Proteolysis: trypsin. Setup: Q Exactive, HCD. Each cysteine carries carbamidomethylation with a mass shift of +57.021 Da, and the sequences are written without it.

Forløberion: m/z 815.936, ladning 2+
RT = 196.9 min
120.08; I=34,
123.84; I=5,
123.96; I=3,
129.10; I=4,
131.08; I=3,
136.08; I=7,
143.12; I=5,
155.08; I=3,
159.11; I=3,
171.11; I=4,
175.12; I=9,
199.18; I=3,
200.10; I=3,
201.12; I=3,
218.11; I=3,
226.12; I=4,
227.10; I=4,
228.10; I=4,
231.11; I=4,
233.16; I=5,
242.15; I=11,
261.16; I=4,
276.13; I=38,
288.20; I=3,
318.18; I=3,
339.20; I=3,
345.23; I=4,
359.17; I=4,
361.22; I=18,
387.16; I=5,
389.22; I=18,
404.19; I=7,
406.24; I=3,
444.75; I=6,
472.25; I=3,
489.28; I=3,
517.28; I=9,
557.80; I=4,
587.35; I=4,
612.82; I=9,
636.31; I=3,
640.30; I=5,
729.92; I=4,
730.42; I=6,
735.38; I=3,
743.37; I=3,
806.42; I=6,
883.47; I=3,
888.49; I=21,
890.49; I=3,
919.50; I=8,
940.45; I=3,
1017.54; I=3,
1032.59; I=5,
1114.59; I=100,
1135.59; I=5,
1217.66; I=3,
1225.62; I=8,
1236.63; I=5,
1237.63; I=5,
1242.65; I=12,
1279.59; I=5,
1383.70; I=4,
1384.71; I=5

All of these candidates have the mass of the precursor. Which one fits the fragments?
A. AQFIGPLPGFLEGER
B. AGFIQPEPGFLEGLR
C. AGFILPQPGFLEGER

AGFIQPEPGFLEGLR, labeled B.

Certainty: almost certain
Peak labels: 120.08 -> immonium F; 143.12 -> internal GL-CO; 155.08 -> internal PG; 171.11 -> internal GL; 175.12 -> y1; 226.12 -> internal QP; 227.10 -> internal PE; 233.16 -> internal FI-CO; 242.15 -> internal IQ; 261.16 -> internal FI; 276.13 -> b3; 288.20 -> y2; 318.18 -> internal GFI; 339.20 -> internal IQP; 345.23 -> y3; 361.22 -> a4; 389.22 -> b4; 444.75 -> y8 2+; 489.28 -> a5; 517.28 -> b5; 557.80 -> y10 2+; 587.35 -> y5; 612.82 -> y11-H2O 2+; 743.37 -> b7; 888.49 -> y8; 1017.54 -> y9; 1114.59 -> y10; 1225.62 -> y11-NH3; 1242.65 -> y11